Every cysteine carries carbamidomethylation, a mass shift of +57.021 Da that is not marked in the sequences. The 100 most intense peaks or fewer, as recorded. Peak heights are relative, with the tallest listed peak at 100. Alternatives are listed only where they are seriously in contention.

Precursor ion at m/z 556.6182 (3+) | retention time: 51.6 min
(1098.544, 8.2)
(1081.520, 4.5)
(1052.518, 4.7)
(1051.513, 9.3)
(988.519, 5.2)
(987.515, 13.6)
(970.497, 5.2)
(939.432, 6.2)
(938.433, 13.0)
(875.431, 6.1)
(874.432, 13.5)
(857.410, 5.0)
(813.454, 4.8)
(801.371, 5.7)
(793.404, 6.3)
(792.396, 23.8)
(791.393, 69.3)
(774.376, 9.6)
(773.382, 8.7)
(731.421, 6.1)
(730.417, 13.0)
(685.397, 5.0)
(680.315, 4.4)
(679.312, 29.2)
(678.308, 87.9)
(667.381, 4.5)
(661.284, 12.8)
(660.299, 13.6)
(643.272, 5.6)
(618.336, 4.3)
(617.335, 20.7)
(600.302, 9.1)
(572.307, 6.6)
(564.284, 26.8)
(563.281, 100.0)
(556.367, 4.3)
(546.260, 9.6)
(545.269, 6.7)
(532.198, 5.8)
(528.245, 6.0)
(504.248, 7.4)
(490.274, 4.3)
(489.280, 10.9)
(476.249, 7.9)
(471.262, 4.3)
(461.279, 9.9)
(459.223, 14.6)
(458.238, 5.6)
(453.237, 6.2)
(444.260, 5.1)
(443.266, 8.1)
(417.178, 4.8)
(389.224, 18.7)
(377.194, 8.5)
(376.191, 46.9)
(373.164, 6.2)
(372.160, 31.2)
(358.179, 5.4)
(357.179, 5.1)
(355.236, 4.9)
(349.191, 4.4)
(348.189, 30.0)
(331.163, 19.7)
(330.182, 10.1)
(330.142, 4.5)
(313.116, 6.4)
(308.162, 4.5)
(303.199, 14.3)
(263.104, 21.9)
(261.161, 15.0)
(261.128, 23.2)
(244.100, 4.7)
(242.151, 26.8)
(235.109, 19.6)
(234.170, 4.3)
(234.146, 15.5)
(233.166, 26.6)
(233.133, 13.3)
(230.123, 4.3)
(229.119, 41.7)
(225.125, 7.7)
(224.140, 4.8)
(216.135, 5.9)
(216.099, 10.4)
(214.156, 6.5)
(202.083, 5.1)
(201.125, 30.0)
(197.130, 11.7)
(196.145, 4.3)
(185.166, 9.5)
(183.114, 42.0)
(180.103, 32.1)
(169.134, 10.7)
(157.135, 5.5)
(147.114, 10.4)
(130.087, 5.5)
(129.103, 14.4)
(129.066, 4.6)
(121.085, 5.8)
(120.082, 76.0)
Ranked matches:
* LDFLQLM[Oxidation]IDSQNSK	0.99
Calculated mass: 1666.8236 Da
Source protein: Cytochrome P450 3A5 (CYP3A5, P20815)
Location: 269-282
Organism: Homo sapiens
Observed mass: 1666.833 Da
Ions assigned:
* 120.082 = imm(F)
* 121.085 = imm(F) M+1
* 129.103 = y1-18
* 130.087 = y1-17
* 147.114 = y1
* 201.125 = a2
* 202.083 = internal NS
* 214.156 = internal LQ-28
* 216.099 = internal SQ
* 216.135 = y2-18
* 229.119 = b2
* 230.123 = b2 M+1
* 233.133 = internal LM[Oxidation]-28
* 233.166 = internal FL-28
* 234.146 = y2
* 234.170 = internal FL-28 M+1
* 235.109 = internal DF-28
* 242.151 = internal LQ
* 261.128 = internal LM[Oxidation]
* 261.161 = internal FL
* 263.104 = internal DF
* 330.142 = internal SQN
* 330.182 = y3-18
* 331.163 = y3-17
* 348.189 = y3
* 349.191 = y3 M+1
* 355.236 = internal LQL
* 358.179 = b3-18
* 376.191 = b3
* 377.194 = b3 M+1
* 417.178 = internal SQNS
* 458.238 = y4-18
* 459.223 = y4-17
* 471.262 = b4-18
* 476.249 = y4
* 504.248 = internal DFLQ
* 545.269 = y5-18
* 546.260 = y5-17
* 563.281 = y5
* 564.284 = y5 M+1
* 600.302 = b5-17
* 617.335 = b5
* 618.336 = b5 M+1
* 660.299 = y6-18
* 661.284 = y6-17
* 678.308 = y6
* 679.312 = y6 M+1
* 680.315 = y6 M+2
* 730.417 = b6
* 731.421 = b6 M+1
* 773.382 = y7-18
* 791.393 = y7
* 792.396 = y7 M+1
* 793.404 = y7 M+2
* 813.454 = b7-64
* 874.432 = y8-64
* 875.431 = y8-64 M+1
* 938.433 = y8
* 939.432 = y8 M+1
* 987.515 = y9-64
* 988.519 = y9-64 M+1
* 1051.513 = y9
* 1052.518 = y9 M+1

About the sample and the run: The sample comes from Homo sapiens. Proteins were subjected to digestion with trypsin. Tandem mass spectra were obtained by HCD.